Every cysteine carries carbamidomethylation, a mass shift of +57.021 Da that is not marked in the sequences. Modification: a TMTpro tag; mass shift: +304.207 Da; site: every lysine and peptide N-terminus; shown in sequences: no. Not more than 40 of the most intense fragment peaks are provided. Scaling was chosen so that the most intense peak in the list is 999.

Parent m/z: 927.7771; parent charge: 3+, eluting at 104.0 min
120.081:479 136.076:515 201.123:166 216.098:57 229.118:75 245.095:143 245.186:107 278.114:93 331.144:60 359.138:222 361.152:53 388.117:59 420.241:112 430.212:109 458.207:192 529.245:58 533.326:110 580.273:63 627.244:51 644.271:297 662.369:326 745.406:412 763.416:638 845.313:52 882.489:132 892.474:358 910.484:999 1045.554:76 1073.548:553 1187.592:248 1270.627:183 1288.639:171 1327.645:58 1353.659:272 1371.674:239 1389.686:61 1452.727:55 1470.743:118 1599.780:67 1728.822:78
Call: DIETFYNTTVEEM(+15.99)PM(+15.99)NVADLI, probability 0.99
Elemental formula: C115[13C]7H190N24[15N]2O43S2
Monoisotopic mass: 2780.3097 Da
From protein: Eukaryotic initiation factor 4A-II (Eif4a2, Q5RKI1)
Species: Rattus norvegicus
Neutral mass: 2780.309 Da
Residues whose order the peaks leave open: V10-D19
Marked peaks: 910.484 = b5, 763.416 = b4, 1073.548 = b6, 136.076 = Y immonium, 120.081 = F immonium, 745.406 = b4-H2O, 892.474 = b5-H2O, 662.369 = b3, 644.271 = int(PM(+15.99)NVAD), 1187.592 = b7, 1371.674 = b9-H2O, 359.138 = int(PM(+15.99)N), 458.207 = int(PM(+15.99)NV), 1270.627 = b8-H2O, 1288.639 = b8, 201.123 = int(TV), 245.095 = int(M(+15.99)P), 882.489 = a5, 1470.743 = b10-H2O, 420.241 = b1, 533.326 = b2, 245.186 = y2, 278.114 = int(YN), 1728.822 = b12-H2O, 1045.554 = a6, 229.118 = int(VE), 1599.780 = b11-H2O, 1389.686 = b9, 529.245 = int(PM(+15.99)NVA), 216.098 = int(NT), 361.152 = int(M(+15.99)NV)

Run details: The analysed material came from Rattus norvegicus. Sample details: material: hippocampus; time: young adult (8 weeks old at start); tmt mix: ethanol gavage and water gavage rats; fraction: 13. Proteins were subjected to digestion with trypsin. The instrument in this experiment was Q Exactive HF.